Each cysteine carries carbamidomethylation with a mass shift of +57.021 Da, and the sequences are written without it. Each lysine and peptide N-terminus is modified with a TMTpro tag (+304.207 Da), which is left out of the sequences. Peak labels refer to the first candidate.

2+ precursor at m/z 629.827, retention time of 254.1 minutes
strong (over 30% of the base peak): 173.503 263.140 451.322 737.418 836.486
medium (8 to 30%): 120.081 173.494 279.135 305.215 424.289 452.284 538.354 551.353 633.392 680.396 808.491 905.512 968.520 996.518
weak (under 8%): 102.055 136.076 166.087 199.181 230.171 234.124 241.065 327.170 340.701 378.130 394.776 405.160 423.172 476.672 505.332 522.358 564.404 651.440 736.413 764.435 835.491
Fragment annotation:
- y2, 263.140
- b4, 737.418
- b5, 836.486
- b1, 452.284
- b3, 680.396
- a5, 808.491
- b2, 551.353
- b6, 996.518
- immonium F, 120.081
- a6, 968.520
- a1, 424.289
- tag ion, 305.215
- y3, 423.172
- y3-H2O, 405.160
- immonium E, 102.055
- y1, 166.087
Candidate sequences:
- FVEGVCPF, 99%
PTMs: only the fixed ones | Intensity explained: 66% | Bonds covered: 7 of 7 | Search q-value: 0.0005 | Observed mass: 1257.639 Da

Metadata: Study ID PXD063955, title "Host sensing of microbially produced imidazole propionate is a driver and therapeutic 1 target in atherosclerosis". The sample originates from Mus musculus. The protease used was trypsin. The instrument in this experiment was Orbitrap Fusion; ions were fragmented by HCD.